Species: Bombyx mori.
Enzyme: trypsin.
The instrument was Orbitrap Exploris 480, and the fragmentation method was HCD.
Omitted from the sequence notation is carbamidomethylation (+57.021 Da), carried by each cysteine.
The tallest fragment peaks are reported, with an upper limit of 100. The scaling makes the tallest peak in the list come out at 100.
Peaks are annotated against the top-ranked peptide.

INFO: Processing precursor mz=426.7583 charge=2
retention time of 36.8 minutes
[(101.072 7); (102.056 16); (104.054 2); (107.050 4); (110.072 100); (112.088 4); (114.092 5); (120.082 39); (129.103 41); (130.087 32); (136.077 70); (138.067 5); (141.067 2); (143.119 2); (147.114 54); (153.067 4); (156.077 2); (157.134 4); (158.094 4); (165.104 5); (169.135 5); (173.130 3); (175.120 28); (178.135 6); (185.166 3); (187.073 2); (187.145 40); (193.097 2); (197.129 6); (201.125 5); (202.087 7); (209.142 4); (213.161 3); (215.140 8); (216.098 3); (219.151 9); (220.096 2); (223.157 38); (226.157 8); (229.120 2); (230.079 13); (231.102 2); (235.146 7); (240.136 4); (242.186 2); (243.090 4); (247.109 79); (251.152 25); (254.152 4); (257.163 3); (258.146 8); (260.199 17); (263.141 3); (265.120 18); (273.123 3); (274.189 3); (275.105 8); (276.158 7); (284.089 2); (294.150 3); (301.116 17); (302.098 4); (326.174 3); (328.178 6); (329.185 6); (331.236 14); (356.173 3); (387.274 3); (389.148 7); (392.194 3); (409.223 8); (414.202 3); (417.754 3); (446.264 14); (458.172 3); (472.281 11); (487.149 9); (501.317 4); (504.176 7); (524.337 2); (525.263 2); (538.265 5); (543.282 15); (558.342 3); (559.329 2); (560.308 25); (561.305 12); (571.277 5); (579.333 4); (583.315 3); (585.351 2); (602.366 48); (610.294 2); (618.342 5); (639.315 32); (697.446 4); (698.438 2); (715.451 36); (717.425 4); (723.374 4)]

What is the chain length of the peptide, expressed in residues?
Its length is 7 residues.

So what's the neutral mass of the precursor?
851.502 Da, which is the difference m/z − 1.00728 multiplied by 2.

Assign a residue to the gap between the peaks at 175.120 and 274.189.
Subtraction gives 99.069, which matches the residue mass of valine (V) (99.068).

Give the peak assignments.
m/z 175.120: y1
m/z 274.189: y2
m/z 387.274: y3
m/z 501.317: y4
m/z 602.366: y5
m/z 715.451: y6
m/z 251.152: b2
m/z 579.333: b5
m/z 158.094: y1-NH3
m/z 257.163: y2-NH3
m/z 697.446: y6-H2O
m/z 223.157: a2
m/z 417.754: parent-H2O++
m/z 329.185: LTN internal
m/z 110.072: imm H
m/z 112.088: imm R-NH3

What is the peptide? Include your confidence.
1. HLTNLVR (99%)

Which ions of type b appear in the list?
b2 and b5.

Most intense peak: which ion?
The ion observed at m/z 110.072 is imm H. It represents the immonium ion of histidine.

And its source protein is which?
Ubiquitin-like protein 7 (A0A8R2APF0), residues 182 to 188; number of other genes with the same peptide: 1.